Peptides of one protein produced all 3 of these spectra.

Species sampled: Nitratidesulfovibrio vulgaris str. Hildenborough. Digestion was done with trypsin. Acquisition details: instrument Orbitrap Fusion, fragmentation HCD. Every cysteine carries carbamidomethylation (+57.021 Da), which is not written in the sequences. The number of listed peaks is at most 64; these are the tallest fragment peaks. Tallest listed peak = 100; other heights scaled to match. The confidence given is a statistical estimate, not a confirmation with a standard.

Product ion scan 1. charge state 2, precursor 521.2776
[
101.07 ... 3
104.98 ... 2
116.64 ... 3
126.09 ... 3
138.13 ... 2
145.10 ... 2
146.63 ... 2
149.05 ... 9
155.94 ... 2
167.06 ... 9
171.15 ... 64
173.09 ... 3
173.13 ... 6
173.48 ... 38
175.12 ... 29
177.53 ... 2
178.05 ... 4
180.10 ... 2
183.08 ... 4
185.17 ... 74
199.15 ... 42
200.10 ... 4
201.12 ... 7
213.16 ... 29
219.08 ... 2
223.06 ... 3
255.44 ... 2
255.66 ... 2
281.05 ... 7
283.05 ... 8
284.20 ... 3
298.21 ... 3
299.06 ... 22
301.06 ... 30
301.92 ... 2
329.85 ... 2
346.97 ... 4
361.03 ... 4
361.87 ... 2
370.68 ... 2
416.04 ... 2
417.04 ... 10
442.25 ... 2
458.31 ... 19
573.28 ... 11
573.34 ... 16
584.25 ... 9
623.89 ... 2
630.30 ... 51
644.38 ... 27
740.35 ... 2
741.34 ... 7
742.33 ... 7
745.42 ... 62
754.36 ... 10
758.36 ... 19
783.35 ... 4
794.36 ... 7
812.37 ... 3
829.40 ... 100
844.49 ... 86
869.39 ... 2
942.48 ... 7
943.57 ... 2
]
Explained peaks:
- 175.12: y1
- 573.28: y4
- 630.30: y5
- 758.36: y6
- 829.40: y7
- 942.48: y8
- 213.16: b2
- 284.20: b3
- 740.35: y6-H2O
- 741.34: y6-NH3
- 370.68: y6-H2O++
- 812.37: y7-NH3
- 185.17: a2
- 101.07: imm Q
Candidate sequences:
- VIAQGPWDR | secure, 99%

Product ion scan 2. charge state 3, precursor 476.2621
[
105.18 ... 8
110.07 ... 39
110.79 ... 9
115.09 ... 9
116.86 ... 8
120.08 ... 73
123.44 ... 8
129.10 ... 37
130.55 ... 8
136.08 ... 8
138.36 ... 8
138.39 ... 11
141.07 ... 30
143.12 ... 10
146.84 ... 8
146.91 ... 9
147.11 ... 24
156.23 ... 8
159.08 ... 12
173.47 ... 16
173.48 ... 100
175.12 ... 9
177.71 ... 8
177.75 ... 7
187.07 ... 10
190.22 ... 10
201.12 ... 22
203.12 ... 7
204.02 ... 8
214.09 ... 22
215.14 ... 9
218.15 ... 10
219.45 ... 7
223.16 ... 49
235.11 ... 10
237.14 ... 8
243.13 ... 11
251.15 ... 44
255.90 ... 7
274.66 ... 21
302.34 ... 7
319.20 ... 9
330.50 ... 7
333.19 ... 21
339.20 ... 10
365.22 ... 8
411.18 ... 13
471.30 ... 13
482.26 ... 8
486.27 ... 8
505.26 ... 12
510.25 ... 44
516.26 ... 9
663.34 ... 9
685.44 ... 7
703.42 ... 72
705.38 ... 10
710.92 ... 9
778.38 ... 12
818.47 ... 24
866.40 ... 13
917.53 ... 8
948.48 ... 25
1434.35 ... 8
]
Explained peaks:
- 147.11: y1
- 218.15: y2
- 319.20: y3
- 505.26: y5
- 705.38: y7
- 818.47: y8
- 917.53: y9
- 510.25: b4
- 129.10: y1-H2O
- 201.12: y2-NH3
- 482.26: a4
- 110.07: imm H
Candidate sequences:
- VCIHVISLADTAK | secure, 99%

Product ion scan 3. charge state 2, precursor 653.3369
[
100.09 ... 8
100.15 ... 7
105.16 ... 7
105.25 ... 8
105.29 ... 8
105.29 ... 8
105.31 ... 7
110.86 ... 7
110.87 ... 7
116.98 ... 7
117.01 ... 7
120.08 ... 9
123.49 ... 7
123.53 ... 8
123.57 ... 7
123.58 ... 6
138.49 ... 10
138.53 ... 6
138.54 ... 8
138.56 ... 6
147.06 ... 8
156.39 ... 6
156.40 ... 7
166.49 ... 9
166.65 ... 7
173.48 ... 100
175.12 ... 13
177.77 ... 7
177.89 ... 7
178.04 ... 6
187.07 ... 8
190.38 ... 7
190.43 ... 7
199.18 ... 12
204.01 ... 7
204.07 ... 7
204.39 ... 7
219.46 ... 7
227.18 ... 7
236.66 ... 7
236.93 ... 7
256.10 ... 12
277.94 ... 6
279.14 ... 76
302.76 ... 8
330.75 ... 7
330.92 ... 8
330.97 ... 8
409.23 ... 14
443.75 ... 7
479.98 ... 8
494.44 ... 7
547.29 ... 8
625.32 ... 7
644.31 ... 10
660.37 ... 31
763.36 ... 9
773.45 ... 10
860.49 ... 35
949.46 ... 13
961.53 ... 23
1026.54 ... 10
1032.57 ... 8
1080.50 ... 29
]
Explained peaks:
- 175.12: y1
- 547.29: y5
- 660.37: y6
- 773.45: y7
- 860.49: y8
- 961.53: y9
- 1032.57: y10
- 187.07: b2
- 256.10: b3-H2O
Candidate sequences:
- DASATSILTEAAR | secure, 99%

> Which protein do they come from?
OmpA family protein (DVU_1422, Q72C62).

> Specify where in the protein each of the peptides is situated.
VIAQGPWDR (104-112), VCIHVISLADTAK (182-194), DASATSILTEAAR (264-276).

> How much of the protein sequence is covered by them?
35 of 357 residues, which is 10%.